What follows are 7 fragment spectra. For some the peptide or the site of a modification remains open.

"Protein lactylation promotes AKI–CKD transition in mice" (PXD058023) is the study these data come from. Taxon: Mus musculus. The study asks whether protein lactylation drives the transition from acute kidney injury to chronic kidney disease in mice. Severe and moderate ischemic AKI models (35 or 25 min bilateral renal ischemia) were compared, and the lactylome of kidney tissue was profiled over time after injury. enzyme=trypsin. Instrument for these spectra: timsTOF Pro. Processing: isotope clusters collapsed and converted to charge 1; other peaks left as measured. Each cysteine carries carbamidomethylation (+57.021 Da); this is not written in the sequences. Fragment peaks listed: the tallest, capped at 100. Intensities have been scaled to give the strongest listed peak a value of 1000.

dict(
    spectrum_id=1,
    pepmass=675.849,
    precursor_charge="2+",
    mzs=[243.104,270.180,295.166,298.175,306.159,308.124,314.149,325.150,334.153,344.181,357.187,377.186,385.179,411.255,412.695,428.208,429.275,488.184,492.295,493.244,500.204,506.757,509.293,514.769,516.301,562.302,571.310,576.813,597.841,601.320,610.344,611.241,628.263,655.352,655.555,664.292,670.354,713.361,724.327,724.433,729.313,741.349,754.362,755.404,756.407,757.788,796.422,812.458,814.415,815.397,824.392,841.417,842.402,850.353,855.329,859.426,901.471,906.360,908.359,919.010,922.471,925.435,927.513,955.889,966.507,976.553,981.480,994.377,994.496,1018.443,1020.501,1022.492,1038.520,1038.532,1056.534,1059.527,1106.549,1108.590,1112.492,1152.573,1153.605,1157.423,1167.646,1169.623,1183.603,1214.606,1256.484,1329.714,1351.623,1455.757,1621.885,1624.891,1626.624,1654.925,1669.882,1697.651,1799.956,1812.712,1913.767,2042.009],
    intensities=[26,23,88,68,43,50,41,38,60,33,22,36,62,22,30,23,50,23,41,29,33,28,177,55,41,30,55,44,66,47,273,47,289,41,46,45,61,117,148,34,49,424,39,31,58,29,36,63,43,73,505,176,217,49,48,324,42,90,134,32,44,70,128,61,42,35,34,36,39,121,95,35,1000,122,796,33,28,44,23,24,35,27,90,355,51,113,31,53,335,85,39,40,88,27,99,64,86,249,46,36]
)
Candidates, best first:
1. NQAADQITK[hydroxyisobutyryl]LY (fairly high, 90%)
PTMs: hydroxyisobutyrylation on K9 | Theoretical neutral mass: 1349.6827 Da | Explained intensity: 49% | Bond coverage: 9 of 10 | Protein match: Succinate--CoA ligase [GDP-forming] subunit beta, mitochondrial (Suclg2, Q9Z2I8) | Neutral mass: 1349.683 Da | Residues the ladder does not order: N1-Q2
What each peak is:
1038.52,b9-H2O
1056.53,b9
824.39,b8-H2O
741.35,b7
1169.62,b10
628.26,b6
610.34,y4
842.40,b8
509.29,y3
724.33,b7-NH3
713.36,a7
295.17,y2
385.18,b4
611.24,b6-NH3
1108.59,y9
966.51,y7
314.15,b3
500.20,b5
243.10,b2
1152.57,b10-NH3
357.19,a4

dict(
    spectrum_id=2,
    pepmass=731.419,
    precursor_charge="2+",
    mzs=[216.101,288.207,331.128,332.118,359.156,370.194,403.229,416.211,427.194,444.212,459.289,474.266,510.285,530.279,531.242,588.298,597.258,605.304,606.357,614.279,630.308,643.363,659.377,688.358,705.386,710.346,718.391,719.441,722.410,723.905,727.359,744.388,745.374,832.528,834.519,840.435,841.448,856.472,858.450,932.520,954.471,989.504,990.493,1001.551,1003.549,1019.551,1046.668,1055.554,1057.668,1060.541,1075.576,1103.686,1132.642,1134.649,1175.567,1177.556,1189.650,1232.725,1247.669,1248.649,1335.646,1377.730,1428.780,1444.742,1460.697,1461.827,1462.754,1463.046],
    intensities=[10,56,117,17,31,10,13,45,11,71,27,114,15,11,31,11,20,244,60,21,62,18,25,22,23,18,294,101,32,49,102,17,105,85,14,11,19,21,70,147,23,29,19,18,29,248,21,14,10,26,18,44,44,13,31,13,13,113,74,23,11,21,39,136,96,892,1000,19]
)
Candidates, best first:
1. TQEGK[hydroxyisobutyryl]LLFAQLK (low, 40%)
Neutral mass: 1460.823 Da
What each peak is:
1461.83,p
1232.73,y10
719.44,y6
832.53,y7
630.31,b5
606.36,y5
1103.69,y9
722.41,p-H2O^2
359.16,b3
1003.55,b8
459.29,y4
1046.67,y8
856.47,b7

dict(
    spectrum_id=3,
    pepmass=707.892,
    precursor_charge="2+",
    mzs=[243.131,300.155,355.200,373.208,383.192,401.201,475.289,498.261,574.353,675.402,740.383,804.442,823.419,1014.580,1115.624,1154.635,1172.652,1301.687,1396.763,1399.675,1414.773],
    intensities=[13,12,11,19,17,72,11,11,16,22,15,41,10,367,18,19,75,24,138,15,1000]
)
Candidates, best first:
1. IEGTPLETVQK[Lactyl]K (fairly high, 90%)
PTMs: lactylation on K11 | Theoretical neutral mass: 1413.7715 Da | Explained intensity: 91% | Bond coverage: 9 of 11 | Protein match: NADH dehydrogenase [ubiquinone] 1 beta subcomplex subunit 3 (Ndufb3, Q9CQZ6) | Neutral mass: 1413.769 Da | Residues the ladder does not order: Q10-K12
What each peak is:
1414.77,p
1014.58,y8
1172.65,y10
401.20,b4
804.44,y6
1301.69,y11
675.40,y5
1154.64,y10-H2O
373.21,a4
1115.62,y9
383.19,b4-H2O
574.35,y4
740.38,b7
243.13,b2
300.16,b3
475.29,y3
498.26,b5
823.42,b8-H2O

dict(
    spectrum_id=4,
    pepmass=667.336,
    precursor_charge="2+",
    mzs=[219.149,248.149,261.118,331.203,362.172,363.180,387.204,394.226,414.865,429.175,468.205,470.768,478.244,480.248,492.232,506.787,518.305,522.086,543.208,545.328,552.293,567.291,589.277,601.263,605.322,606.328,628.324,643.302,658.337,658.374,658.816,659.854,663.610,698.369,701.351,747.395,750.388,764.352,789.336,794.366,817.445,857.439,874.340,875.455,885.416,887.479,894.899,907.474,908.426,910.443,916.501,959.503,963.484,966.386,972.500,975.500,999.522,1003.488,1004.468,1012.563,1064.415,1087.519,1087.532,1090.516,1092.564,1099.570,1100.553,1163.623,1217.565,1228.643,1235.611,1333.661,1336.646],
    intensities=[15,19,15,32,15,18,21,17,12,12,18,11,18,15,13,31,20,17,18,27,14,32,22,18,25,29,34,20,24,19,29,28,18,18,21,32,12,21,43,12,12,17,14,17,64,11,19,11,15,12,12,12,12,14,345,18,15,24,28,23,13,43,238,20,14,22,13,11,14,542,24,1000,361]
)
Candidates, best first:
1. VFDPQSDK[hydroxyisobutyryl]PSK (medium, 80%)
2. VFDPQSDKPSK[hydroxyisobutyryl] (very low, 10%)
The fragments leave the site open.
Protein match: Actin-related protein 2/3 complex subunit 3 (Arpc3, Q9JM76) | Neutral mass: 1332.657 Da
What each peak is (best match):
1333.66,p
972.50,y8
1087.53,y9
789.34,b7
331.20,y3
747.40,y6
658.82,p-NH3^2
545.33,y4
658.34,p-H2O^2
1003.49,b8
478.24,y8-NH3^2
875.46,y7
857.44,y7-H2O
362.17,b3
219.15,a2
1217.57,y10-NH3

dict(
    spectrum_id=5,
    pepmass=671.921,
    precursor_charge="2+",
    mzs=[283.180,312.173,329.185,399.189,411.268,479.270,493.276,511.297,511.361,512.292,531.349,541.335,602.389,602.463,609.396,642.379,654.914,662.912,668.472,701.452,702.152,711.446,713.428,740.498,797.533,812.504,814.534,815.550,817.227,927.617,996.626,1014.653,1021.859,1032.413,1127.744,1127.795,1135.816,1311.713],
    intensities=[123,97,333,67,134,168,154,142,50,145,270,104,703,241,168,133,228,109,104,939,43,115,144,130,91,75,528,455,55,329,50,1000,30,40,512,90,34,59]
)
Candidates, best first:
1. NTISLLVAGLK[hydroxyisobutyryl]K (medium, 75%)
2. NTISLLVAGLKK[hydroxyisobutyryl] (very low, 10%)
The fragments leave the site open.
Protein match: Cytoplasmic dynein 1 heavy chain 1 (Dync1h1, Q9JHU4) | Neutral mass: 1341.827 Da
What each peak is (best match):
1014.65,y9
701.45,y6
602.39,y5
814.53,y7
1127.74,y10
329.19,b3
927.62,y8
531.35,y4
511.30,b5-H2O
642.38,b6
662.91,p-H2O^2
399.19,b4-NH3
996.63,y9-H2O

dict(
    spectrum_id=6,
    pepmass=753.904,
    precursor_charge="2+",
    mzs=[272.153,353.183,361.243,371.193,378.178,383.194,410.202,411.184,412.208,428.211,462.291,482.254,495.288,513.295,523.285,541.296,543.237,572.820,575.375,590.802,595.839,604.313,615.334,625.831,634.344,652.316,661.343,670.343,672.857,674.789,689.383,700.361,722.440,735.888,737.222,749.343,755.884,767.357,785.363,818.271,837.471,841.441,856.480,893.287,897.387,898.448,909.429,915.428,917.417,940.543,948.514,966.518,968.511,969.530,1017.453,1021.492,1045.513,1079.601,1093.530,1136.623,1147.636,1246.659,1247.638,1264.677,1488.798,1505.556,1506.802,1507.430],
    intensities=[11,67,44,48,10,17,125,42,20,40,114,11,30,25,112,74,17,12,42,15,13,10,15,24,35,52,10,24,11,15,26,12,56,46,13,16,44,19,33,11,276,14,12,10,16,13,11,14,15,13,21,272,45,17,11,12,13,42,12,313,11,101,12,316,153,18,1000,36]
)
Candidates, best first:
1. ELQGLEDFITK[hydroxyisobutyryl]K (fairly high, 90%)
PTMs: hydroxyisobutyrylation on K11 | Theoretical neutral mass: 1505.7977 Da | Explained intensity: 78% | Bond coverage: 10 of 11 | Neutral mass: 1505.793 Da | Residues the ladder does not order: K11-K12
What each peak is:
1506.80,p
1264.68,y10
1136.62,y9
837.47,y6
966.52,y7
410.20,b4-H2O
462.29,y3
523.29,b5-H2O
1246.66,y10-H2O
541.30,b5
353.18,b3-H2O
722.44,y5
371.19,b3
361.24,y2
411.18,b4-NH3
575.38,y4
1079.60,y8
428.21,b4
785.36,b7
689.38,y11^2
670.34,b6
948.51,y7-H2O
767.36,b7-H2O
1045.51,b9
1247.64,y10-NH3

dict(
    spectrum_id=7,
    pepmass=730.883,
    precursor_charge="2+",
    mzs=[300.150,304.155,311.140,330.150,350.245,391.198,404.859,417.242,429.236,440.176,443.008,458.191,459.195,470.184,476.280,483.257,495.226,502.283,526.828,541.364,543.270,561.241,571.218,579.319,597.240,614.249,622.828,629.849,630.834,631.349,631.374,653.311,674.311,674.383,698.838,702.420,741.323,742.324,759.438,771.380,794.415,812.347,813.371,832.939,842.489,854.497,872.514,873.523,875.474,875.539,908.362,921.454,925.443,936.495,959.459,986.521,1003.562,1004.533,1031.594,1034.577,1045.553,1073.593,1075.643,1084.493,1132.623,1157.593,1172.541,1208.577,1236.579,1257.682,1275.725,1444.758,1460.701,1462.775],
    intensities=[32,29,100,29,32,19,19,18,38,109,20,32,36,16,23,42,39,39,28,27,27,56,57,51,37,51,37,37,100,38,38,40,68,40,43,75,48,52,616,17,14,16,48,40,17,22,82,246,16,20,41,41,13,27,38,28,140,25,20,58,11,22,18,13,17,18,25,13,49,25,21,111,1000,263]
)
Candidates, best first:
1. EAQEMIGALK[hydroxyisobutyryl]ER (medium, 80%)
Neutral mass: 1459.751 Da
What each peak is:
759.44,y6
1003.56,y8
440.18,b4-H2O
630.83,y10^2
311.14,b3-H2O
872.51,y7
702.42,y5
571.22,b5-H2O
741.32,b7-H2O
502.28,y8^2
631.37,y4
458.19,b4
986.52,y8-NH3
854.50,y7-H2O
1157.59,b10
1132.62,y9
812.35,b8-H2O
925.44,b9-H2O